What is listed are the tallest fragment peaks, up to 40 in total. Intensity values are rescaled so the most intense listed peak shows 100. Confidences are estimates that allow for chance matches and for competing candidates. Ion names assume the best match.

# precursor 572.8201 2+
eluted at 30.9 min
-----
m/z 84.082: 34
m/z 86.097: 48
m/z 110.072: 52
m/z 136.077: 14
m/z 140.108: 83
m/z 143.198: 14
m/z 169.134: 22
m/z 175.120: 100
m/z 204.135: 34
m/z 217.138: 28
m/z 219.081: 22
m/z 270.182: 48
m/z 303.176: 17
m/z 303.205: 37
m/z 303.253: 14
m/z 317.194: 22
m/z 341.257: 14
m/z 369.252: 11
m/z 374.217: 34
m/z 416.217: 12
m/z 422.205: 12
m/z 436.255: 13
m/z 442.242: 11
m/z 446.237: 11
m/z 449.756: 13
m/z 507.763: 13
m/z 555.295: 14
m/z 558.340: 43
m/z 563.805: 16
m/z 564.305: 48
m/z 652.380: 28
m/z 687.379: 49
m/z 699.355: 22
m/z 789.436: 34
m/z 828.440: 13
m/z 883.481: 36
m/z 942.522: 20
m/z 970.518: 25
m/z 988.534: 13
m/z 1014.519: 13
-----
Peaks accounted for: y1 +R at 175.120, y3 +AA at 317.194, y4 +E at 446.237, b6 at 828.440, b8 +AA at 970.518, y6-NH3 at 699.355, y7-NH3 at 883.481, y7-NH3^2+ at 442.242, y8-NH3 at 1014.519, y8-NH3^2+ at 507.763, a2 at 217.138, a8 at 942.522, parent-NH3^2+ at 564.305, Imm-L/I at 86.097
Suggested sequence: LMK(prop)NREAAR - 0.40

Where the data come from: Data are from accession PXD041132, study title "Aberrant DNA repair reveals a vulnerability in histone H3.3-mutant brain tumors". Taxonomy: Homo sapiens. The sample: strain: U2OS; material: cells (histone gel bands from total extract). Digestion protease: trypsin. Run on Q Exactive HF, fragmented with HCD.